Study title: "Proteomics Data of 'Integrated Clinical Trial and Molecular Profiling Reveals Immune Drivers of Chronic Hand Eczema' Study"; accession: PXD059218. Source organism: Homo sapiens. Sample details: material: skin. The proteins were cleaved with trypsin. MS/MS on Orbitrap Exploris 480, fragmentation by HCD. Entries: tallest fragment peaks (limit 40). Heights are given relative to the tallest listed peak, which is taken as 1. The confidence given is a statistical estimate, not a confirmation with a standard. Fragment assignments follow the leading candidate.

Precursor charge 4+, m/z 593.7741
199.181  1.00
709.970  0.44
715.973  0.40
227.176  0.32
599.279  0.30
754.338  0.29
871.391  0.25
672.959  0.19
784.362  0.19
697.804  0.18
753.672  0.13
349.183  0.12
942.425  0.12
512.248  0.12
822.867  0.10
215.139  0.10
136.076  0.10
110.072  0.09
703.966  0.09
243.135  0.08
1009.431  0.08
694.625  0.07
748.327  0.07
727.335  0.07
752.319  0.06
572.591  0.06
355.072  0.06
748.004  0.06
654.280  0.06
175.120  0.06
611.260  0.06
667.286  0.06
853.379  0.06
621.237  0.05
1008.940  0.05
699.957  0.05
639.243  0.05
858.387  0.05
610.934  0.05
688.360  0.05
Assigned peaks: no assignments
Call: unidentified
Precursor neutral mass: 2371.067 Da